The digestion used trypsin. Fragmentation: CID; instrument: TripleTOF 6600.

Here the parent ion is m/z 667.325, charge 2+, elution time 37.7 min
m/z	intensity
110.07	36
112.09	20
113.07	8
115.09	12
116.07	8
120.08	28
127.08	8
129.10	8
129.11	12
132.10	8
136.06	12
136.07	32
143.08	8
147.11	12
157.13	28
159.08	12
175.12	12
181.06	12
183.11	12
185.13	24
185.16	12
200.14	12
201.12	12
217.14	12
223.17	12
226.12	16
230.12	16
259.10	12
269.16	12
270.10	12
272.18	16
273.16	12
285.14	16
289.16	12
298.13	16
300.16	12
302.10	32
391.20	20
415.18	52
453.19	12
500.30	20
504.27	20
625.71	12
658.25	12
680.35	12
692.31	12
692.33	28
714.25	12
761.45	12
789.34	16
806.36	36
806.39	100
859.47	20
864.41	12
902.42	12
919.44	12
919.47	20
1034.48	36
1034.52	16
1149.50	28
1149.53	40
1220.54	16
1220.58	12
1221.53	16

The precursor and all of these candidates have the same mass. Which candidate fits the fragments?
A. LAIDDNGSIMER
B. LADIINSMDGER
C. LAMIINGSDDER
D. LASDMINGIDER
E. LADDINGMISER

Candidate E.

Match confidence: very strong
Fragment annotation: 806.39 y7; 415.18 b4; 1149.53 y10; 1034.48 y9; 302.10 int ADD; 157.13 a2; 692.33 y6; 185.13 b2; 112.09 imm(R-NH3); 391.20 y3; 504.27 y4; 919.47 y8; 129.11 imm(R); 175.12 y1; 300.16 b3; 1220.58 y11